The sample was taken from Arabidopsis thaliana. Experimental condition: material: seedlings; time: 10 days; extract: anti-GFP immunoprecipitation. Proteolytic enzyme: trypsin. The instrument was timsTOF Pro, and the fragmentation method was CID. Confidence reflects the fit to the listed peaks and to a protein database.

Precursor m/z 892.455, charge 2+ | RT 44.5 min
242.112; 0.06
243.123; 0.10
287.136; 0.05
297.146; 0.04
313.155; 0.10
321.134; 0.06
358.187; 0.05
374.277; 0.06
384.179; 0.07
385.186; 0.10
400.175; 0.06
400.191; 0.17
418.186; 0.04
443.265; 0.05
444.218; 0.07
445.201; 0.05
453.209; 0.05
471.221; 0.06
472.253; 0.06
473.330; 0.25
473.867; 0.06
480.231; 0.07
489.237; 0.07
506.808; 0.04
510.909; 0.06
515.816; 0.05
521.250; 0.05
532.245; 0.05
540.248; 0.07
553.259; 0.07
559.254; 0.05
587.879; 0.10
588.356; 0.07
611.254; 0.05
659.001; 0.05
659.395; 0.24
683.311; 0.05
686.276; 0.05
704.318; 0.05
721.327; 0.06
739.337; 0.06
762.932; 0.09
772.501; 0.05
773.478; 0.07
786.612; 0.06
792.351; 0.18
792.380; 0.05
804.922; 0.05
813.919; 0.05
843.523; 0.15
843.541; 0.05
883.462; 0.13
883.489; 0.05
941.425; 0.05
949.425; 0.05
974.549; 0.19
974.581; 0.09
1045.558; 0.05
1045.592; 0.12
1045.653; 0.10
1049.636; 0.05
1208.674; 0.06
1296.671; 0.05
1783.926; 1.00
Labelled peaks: 242.11 b3-18 | 313.16 b4-18 | 471.22 b6-18 | 473.33 y4 | 489.24 b6 | 588.36 y5 | 659.40 y6 | 721.33 b8-18 | 739.34 b8 | 792.35 b9-18 | 804.92 y16-17(2+) | 843.52 y8 | 883.46 p-18(2+) | 941.43 b10 | 974.55 y9 | 1045.59 y10 | 1208.67 y11 | 1783.93 p
Top candidate: SATAASSYAMALADVAKR
Conf.: 0.90
Chemical formula: C75H126N22O26S
Calculated mass: 1782.8934 Da
Intensity explained: 50%
Cleavages seen: 8 of 17
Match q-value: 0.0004
From protein: ATP synthase subunit delta, chloroplastic (ATPD, Q9SSS9)
Species: Arabidopsis thaliana
Observed mass: 1782.895 Da
Order taken from the database: S1-S6, A11-L12, V15-R18